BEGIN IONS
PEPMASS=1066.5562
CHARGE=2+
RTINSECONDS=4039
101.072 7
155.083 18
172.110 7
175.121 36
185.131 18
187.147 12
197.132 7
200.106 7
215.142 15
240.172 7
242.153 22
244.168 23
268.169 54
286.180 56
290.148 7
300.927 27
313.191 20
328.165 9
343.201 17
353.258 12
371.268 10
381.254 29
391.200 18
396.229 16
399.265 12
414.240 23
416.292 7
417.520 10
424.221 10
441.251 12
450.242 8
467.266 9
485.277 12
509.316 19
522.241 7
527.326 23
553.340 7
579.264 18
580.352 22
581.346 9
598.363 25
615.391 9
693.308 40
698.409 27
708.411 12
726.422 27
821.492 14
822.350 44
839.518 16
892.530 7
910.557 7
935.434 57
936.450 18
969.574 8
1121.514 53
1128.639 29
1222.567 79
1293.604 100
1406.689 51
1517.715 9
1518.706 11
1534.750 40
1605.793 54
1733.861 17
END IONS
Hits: {"LATLQAQLATWLENGMTDR": 0.99}
Calculated monoisotopic mass: 2131.0732 Da
Bond coverage: 17 of 18
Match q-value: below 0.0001
Order not shown by the fragments: L1-A2
Fragment assignments:
* 175.121 = y1+
* 290.148 = y2+
* 391.200 = y3+
* 522.241 = y4+
* 579.264 = y5+
* 693.308 = y6+
* 822.350 = y7+
* 935.434 = y8+
* 1121.514 = y9+
* 1222.567 = y10+
* 1293.604 = y11+
* 1406.689 = y12+
* 1534.750 = y13+
* 1605.793 = y14+
* 1733.861 = y15+
* 185.131 = b2+
* 286.180 = b3+
* 399.265 = b4+
* 527.326 = b5+
* 598.363 = b6+
* 726.422 = b7+
* 1517.715 = y13-NH3+
* 268.169 = b3-H2O+
* 381.254 = b4-H2O+
* 509.316 = b5-H2O+
* 580.352 = b6-H2O+
* 708.411 = b7-H2O+
* 821.492 = b8-H2O+
* 892.530 = b9-H2O+
* 371.268 = a4+
* 172.110 = int(QA-CO)
* 187.147 = int(TL-CO)
* 197.132 = int(TL-H2O)
* 200.106 = int(QA)
* 215.142 = int(TL)
* 242.153 = int(LQ)
* 313.191 = int(LQA)
* 328.165 = int(QAQ)
* 343.201 = int(TLQ)
* 414.240 = int(ATLQ)
* 441.251 = int(LQAQ)
* 101.072 = imm Q
* 1518.706 = y13-NH3+ isotope

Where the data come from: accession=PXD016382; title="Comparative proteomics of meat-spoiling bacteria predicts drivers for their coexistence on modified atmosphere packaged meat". The digestion used trypsin. Precursors were fragmented using HCD; instrument: Q Exactive HF-X.